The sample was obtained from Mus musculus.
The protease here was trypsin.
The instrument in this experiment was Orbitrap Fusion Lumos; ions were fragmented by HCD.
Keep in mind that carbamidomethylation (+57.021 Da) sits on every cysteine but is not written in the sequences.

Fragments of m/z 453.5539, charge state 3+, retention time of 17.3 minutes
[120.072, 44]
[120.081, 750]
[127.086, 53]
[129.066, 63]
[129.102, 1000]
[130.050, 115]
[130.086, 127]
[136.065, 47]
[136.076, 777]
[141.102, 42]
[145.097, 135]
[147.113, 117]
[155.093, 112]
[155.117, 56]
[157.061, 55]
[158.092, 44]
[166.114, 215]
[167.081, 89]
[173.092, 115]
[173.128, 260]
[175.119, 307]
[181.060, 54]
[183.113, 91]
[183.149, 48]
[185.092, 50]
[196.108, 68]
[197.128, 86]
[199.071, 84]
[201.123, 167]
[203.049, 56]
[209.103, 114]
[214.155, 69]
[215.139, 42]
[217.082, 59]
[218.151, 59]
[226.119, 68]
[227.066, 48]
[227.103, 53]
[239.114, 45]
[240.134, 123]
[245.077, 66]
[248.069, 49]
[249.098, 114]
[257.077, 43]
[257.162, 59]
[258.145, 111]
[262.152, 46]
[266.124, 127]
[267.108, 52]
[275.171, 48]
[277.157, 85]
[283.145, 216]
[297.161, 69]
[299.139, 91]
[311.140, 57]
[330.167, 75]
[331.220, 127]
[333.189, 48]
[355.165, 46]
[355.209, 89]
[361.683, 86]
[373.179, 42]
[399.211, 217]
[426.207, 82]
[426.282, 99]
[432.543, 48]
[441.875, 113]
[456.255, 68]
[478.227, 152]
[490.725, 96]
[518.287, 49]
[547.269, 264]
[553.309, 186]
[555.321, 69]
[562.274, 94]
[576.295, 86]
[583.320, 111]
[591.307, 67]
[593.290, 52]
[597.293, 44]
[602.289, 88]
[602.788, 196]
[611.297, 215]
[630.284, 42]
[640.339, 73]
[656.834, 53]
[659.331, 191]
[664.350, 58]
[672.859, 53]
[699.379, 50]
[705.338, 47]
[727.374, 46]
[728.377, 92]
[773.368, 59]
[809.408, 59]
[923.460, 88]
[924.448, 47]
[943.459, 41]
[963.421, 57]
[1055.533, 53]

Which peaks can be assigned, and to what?
175.119 -> y1+ +R | 331.220 -> y2+ +R | 166.114 -> y2++ | 297.161 -> y4++ +FD | 361.683 -> y5++ +E | 426.207 -> y6++ +E | 490.725 -> y7++ +E | 547.269 -> y8++ +I | 611.297 -> y9++ +Q | 266.124 -> b2+ +HQ | 158.092 -> y1-NH3+ | 705.338 -> y5-NH3+ | 963.421 -> y7-NH3+ | 602.289 -> y9-H2O++ | 602.788 -> y9-NH3++ | 249.098 -> b2-NH3+ | 120.081 -> imm. F

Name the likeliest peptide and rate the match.
HQIEEEFDRR
Est. probability: 99%
Other possibilities: none close
Likely also present: VKTDRPLPENPYHSR/4 at m/z 452.99, with 262.152 -> y2+ | 399.211 -> y3+ | 562.274 -> y4+ | 659.331 -> y5+ | 773.368 -> y6+